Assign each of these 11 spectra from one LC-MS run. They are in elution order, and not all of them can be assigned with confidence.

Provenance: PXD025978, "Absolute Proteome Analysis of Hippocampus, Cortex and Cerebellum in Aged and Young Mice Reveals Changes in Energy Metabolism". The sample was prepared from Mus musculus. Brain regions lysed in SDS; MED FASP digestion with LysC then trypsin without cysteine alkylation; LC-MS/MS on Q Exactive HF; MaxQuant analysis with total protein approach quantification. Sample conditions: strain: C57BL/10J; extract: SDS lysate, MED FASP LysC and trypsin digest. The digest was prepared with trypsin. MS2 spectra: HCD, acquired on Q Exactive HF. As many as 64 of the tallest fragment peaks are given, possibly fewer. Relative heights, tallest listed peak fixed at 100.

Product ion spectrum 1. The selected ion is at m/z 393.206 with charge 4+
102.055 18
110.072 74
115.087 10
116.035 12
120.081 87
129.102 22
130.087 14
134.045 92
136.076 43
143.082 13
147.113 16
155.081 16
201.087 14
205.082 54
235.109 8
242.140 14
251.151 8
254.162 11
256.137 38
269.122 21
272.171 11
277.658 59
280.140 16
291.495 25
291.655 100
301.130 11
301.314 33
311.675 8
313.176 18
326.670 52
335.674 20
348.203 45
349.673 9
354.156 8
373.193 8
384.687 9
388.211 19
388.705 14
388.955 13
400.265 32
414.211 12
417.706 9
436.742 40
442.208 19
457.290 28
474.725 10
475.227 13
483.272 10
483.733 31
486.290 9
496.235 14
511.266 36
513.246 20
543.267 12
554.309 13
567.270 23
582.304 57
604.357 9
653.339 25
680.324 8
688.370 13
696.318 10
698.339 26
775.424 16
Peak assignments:
120.081 imm. F
110.072 imm. H
436.742 y8^2
400.265 y3
483.733 b8^2
457.290 y4
698.339 b5
291.495 y8^3
129.102 y1-H2O
388.211 y7^2
147.113 y1
775.424 y7
388.705 precursor-H2O^4
130.087 y1-NH3
388.955 precursor-NH3^4
543.267 b4-H2O
414.211 b3
474.725 b8-H2O^2
417.706 b7-H2O^2
349.673 b5^2
604.357 y5
680.324 b5-H2O
Candidate: QQ[Deamidated]RFHPGNFGPRK (confidence 0.50) / Q[Deamidated]QRFHPGNFGPRK (confidence 0.50)
The fragments leave the site open.

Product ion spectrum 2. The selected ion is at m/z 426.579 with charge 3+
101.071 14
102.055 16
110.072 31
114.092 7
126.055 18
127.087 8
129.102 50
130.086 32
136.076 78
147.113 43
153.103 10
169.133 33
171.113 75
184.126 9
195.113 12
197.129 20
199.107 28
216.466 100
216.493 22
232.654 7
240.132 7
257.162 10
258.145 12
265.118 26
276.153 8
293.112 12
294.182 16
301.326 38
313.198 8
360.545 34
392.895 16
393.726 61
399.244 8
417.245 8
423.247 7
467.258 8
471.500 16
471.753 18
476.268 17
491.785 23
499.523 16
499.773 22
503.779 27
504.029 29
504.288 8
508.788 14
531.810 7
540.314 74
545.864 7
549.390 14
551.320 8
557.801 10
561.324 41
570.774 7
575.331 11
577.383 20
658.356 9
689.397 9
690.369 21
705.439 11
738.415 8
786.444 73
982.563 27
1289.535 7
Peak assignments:
171.113 a2
540.314 y10^2
786.444 y7
393.726 y7^2
129.102 y1-H2O
147.113 y1
360.545 y10^3
130.086 y1-NH3
199.107 b2
982.563 y9
491.785 y9^2
294.182 internal-PPV
392.895 y11^3
557.801 b11-NH3^2
689.397 y6
Candidate: TPPPVPPRTTSK (confidence 0.85) / anything else (confidence 0.15)

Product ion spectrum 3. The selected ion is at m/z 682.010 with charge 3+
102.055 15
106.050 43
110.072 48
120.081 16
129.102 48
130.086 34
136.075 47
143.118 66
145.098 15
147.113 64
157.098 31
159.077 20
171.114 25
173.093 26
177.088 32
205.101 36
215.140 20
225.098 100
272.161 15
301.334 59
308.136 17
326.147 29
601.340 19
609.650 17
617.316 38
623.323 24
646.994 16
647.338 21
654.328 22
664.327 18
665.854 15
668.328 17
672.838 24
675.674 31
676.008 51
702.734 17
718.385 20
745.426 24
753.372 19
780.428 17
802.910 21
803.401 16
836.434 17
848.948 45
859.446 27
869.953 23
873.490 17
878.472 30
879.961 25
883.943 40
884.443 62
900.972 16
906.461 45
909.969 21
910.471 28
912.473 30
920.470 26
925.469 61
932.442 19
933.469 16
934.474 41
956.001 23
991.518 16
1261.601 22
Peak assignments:
225.098 b2
147.113 y1
676.008 precursor-NH3^3
110.072 imm. H
129.102 y1-H2O
130.086 y1-NH3
675.674 precursor-H2O^3
326.147 b3
910.471 y15^2+i
859.446 y14^2
1261.601 y10
909.969 y15^2
802.910 y13^2
753.372 y12^2
932.442 y7
308.136 b3-H2O
900.972 y15-H2O^2
102.055 imm. E
Candidate: SHTIVMLTEVQEREQDK as its M+1 isotope (confidence 0.90)

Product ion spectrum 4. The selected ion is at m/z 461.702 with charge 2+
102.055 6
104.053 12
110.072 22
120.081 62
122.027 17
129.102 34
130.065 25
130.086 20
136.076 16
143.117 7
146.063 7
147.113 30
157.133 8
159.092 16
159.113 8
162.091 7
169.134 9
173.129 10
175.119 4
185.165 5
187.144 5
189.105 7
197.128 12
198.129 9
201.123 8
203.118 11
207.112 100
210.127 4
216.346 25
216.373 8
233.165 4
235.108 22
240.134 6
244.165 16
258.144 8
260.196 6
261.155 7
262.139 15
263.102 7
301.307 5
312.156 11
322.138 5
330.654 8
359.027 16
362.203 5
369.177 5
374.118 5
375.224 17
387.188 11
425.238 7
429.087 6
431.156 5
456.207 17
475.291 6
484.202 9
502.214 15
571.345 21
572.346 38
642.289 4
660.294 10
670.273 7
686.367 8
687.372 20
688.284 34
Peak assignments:
688.284 b5
235.108 y2
122.027 y1
159.092 imm. W
502.214 b4
387.188 b3
660.294 a5
484.202 b4-H2O
258.144 b2
670.273 b5-H2O
240.134 b2-H2O
102.055 imm. E
369.177 b3-H2O
Candidate: KEEDWIC (confidence 0.95)

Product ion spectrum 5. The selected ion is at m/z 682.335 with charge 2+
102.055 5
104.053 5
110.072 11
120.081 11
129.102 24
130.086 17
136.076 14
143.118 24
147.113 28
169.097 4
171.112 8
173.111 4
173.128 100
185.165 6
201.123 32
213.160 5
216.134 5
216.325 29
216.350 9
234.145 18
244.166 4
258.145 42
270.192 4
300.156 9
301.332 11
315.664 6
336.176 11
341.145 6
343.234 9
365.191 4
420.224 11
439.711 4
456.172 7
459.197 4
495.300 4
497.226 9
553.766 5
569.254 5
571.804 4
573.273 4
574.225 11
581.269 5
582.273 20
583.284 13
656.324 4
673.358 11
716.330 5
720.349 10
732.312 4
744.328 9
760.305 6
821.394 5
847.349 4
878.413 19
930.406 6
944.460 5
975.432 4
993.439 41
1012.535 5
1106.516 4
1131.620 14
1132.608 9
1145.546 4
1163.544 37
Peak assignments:
173.128 a2
258.145 b3
993.439 y8
1163.544 y10
201.123 b2
147.113 y1
143.118 internal-LG-CO
129.102 y1-H2O
582.273 y10^2
878.413 y7
234.145 y2
130.086 y1-NH3
136.076 imm. Y
583.284 y4
110.072 imm. H
420.224 y3
720.349 y5
497.226 y8^2
171.112 internal-LG
821.394 y6
553.766 y9^2
216.134 y2-H2O
1106.516 y9
975.432 y8-H2O
459.197 internal-GTHY
1145.546 y10-H2O
573.273 y10-H2O^2
439.711 y7^2
Candidate: SLGIDGTHYWSK (confidence 0.99)

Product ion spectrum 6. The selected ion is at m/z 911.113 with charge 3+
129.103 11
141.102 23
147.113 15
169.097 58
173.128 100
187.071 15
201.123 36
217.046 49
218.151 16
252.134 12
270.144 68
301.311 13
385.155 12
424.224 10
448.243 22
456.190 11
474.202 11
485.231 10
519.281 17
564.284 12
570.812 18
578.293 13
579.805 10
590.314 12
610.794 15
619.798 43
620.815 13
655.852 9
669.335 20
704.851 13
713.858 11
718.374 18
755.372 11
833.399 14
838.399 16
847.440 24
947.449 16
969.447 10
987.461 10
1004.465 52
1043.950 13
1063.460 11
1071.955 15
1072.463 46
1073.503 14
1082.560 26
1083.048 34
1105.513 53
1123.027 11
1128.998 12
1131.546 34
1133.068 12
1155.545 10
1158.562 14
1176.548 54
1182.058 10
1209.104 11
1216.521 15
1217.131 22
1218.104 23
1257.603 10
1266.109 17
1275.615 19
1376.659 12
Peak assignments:
173.128 a2
270.144 internal-PAT
169.097 internal-PA
1176.548 y12
1105.513 y11
1004.465 y10
201.123 b2
1131.546 y22^2
1082.560 y22-H3PO4^2
141.102 internal-PA-CO
448.243 y4
1217.131 y25-H3PO4^2
669.335 b13-H2O^2
1275.615 y13
718.374 y7
1266.109 y25^2
519.281 y5
218.151 y2
947.449 y9
147.113 y1
833.399 y8
1133.068 y23-H3PO4^2
252.134 internal-PAT-H2O
590.314 y6
1376.659 y14
1123.027 y22-NH3^2
129.103 y1-H2O
1257.603 b25^2
1182.058 y23^2
Candidate: TVPATPPRTGS[Phospho]PLTVATGNDQAATEAK (confidence 0.90)

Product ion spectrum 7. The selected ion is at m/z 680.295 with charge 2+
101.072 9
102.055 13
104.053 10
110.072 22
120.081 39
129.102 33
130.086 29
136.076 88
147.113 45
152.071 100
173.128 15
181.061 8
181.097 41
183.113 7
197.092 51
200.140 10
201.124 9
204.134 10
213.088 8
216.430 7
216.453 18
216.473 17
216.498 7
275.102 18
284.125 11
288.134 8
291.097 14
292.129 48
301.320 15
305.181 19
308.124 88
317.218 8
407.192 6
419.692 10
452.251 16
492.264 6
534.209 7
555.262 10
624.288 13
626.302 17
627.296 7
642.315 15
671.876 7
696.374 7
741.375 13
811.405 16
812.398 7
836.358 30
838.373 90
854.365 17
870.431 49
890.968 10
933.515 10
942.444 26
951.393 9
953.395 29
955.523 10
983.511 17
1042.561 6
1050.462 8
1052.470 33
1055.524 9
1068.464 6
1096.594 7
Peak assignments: none
Candidate: no peptide assigned

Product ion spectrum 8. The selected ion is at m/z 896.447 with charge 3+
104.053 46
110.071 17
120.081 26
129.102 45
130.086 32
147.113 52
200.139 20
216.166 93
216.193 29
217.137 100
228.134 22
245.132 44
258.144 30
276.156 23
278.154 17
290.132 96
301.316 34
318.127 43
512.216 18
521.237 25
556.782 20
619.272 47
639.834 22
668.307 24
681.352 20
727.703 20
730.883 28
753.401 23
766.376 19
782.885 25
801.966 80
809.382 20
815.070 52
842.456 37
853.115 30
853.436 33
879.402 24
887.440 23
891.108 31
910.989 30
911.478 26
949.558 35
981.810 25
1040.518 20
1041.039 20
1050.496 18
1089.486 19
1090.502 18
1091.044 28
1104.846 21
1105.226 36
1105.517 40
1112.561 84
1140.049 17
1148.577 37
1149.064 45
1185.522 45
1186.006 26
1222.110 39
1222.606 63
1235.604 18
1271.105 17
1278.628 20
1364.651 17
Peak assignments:
217.137 a2
1222.606 y21^2+i
147.113 y1
815.070 y21^3
619.272 b10-NH3^2
104.053 imm. M
129.102 y1-H2O
245.132 b2
1222.110 y21^2
1148.577 y20^2
842.456 y15^2
130.086 y1-NH3
910.989 y16^2
258.144 y2-H2O
1091.044 y19^2
120.081 imm. F
276.156 y2
1278.628 y22^2
1040.518 y18^2
1271.105 b22^2
110.071 imm. H
1140.049 y20-NH3^2
Candidate: MLFDTMQHHLALNRDLTTSSVEK (confidence 0.90)

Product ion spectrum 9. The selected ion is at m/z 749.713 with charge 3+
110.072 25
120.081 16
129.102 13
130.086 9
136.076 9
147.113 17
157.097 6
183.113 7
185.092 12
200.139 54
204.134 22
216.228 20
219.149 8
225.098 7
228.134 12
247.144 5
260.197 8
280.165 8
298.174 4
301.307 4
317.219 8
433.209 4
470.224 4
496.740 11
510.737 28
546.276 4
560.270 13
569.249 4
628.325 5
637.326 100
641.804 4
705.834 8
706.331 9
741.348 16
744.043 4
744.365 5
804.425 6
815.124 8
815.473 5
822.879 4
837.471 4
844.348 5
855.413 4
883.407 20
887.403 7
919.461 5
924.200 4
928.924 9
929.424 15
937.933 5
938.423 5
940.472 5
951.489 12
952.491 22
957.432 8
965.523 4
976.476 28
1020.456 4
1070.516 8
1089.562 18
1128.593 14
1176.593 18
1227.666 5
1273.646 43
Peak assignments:
637.326 y12^2
1273.646 y12
976.476 y9
204.134 y2
1089.562 y10
1176.593 y11
147.113 y1
129.102 y1-H2O
130.086 y1-NH3
317.219 y3
280.165 internal-LPS-H2O
804.425 y7
919.461 y8
628.325 y12-H2O^2
298.174 internal-LPS
470.224 internal-PSLGD
Candidate: ATNTCGAKNLPSLGDNEMLIGK (confidence 0.90)

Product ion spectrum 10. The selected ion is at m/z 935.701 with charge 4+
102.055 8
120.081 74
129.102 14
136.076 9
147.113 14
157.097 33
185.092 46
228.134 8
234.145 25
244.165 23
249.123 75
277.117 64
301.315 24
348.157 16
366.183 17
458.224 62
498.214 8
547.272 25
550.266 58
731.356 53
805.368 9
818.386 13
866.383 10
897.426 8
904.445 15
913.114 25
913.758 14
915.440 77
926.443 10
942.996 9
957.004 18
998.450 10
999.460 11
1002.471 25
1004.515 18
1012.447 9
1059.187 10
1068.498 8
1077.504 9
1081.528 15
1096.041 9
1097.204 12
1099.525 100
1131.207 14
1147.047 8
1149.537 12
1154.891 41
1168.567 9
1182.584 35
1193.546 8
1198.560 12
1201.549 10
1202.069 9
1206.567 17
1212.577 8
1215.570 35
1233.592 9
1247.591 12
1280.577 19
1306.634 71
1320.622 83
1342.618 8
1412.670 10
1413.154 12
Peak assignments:
1099.525 y11
1320.622 b23^2
915.440 y9
249.123 a2
120.081 imm. F
277.117 b2
458.224 y9^2
550.266 y11^2
731.356 y7
185.092 internal-PS
1154.891 y32^3
1215.570 b21^2
157.097 internal-PS-CO
913.114 b24^3
1002.471 y10
547.272 y5
234.145 y2
1004.515 y28^3
1206.567 b21-H2O^2
366.183 y7^2
348.157 b3
1081.528 y11-H2O
129.102 y1-H2O
147.113 y1
1131.207 y31^3
818.386 y8
1097.204 b30^3
999.460 b16-NH3^2
1412.670 b25^2
136.076 imm. Y
102.055 imm. E
897.426 y9-H2O
Candidate: FEACNYPLELYERVRMGPSSSPIPSPSPSPTDSK as its M+1 isotope (confidence 0.90)

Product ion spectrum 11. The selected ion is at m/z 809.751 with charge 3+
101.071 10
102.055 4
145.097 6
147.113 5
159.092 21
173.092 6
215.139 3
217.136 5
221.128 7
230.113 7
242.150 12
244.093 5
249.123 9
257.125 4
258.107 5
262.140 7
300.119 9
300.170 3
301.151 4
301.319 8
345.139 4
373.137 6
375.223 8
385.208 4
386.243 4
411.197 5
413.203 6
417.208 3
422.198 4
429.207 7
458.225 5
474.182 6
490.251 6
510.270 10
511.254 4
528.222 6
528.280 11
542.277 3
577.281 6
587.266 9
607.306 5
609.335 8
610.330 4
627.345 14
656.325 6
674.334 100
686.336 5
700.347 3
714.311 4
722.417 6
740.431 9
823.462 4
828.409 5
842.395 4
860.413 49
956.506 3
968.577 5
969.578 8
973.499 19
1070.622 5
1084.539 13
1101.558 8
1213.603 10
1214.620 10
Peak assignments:
674.334 y6
860.413 y7
159.092 imm. W
973.499 y8
627.345 b7
1084.539 y9-NH3
242.150 internal-LQ
528.280 b6
101.071 imm. Q
510.270 b6-H2O
1213.603 b12
740.431 b8
300.119 internal-PSD
609.335 b7-H2O
375.223 y3
1101.558 y9
230.113 b3
429.207 b5
262.140 y2
577.281 y5
722.417 b8-H2O
145.097 a2
490.251 y4
413.203 internal-PSDL
474.182 internal-TDQE
173.092 b2
656.325 y6-H2O
373.137 internal-DQE
411.197 b5-H2O
258.107 internal-QE
147.113 y1
458.225 internal-LTDQ
244.093 internal-DQ
345.139 internal-TDQ
842.395 y7-H2O
511.254 b6-NH3
257.125 internal-GAQ
301.151 b4
102.055 imm. E
422.198 y7-NH3^2
823.462 b9-H2O
542.277 y9-H2O^2
215.139 internal-LT
956.506 b10
300.170 internal-LW
Candidate: TAGAQVVLTDQELQLWPSDLDK (confidence 0.99)